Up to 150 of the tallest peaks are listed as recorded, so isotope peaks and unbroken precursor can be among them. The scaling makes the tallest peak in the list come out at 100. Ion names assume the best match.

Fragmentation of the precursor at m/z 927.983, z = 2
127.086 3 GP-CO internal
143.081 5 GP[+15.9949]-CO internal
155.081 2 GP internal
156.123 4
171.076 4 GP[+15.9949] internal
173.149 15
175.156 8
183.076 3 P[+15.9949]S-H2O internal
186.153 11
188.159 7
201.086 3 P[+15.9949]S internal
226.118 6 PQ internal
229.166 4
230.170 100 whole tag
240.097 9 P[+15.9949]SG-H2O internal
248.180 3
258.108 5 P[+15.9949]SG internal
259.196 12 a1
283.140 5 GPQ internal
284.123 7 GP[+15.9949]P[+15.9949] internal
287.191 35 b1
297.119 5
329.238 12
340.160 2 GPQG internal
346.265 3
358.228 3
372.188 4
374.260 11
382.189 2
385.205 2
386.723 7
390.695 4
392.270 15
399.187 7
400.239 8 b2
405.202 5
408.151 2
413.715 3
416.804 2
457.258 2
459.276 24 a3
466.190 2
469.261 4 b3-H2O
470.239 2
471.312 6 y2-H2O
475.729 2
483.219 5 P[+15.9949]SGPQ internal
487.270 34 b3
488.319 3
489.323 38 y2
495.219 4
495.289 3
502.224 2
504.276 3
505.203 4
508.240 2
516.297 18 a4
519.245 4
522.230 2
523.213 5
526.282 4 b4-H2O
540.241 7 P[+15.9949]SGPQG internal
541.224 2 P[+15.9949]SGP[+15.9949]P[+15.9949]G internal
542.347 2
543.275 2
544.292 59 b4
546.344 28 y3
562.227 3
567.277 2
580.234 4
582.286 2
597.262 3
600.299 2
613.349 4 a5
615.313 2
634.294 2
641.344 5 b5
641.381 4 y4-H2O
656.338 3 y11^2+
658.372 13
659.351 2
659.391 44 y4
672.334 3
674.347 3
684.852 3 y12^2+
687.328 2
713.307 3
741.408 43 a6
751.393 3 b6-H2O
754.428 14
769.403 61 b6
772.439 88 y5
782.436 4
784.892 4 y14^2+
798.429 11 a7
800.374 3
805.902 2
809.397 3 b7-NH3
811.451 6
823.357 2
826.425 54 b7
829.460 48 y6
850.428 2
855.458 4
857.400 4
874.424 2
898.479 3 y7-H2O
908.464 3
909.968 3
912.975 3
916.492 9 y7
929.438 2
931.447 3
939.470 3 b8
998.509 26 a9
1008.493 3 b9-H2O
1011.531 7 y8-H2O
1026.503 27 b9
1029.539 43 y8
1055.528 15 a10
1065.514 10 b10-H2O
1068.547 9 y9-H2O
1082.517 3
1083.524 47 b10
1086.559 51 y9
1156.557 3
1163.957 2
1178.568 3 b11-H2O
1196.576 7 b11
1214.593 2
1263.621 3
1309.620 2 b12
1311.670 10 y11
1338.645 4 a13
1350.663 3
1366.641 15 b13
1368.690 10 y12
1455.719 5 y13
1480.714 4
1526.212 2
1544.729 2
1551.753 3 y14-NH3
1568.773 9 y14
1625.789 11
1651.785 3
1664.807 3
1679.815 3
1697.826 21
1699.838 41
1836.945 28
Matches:
1. [+229.1629]-GP[+15.9949]SGPQGP[+15.9949]SGP[+15.9949]P[+15.9949]GP[+15.9949]K[+229.1629] (prob. 90%)
PTMs: a TMT 6/10/11-plex tag on the N-terminus, oxidation on P2, oxidation on P8, oxidation on P11, oxidation on P12, oxidation on P14 and a TMT 6/10/11-plex tag on K15
Chemical formula: C73[13C]8H129N19[15N]2O28
Theoretical neutral mass: 1853.9525 Da
Bonds covered: 13 of 14
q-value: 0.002
Source protein: Collagen alpha-1(I) chain (Col1a1, P11087)
Location: 405-419
Protein's organism: Mus musculus
Observed mass: 1853.951 Da
Order not shown by the fragments: P14-K15

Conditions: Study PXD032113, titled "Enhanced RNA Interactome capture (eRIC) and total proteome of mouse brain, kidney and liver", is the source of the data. The sample under study is from Mus musculus. Conditions of this sample: strain: C57BL/6J; genotype: wild type. Protein cleavage by trypsin. Mass spectrometer used: Orbitrap Fusion Lumos.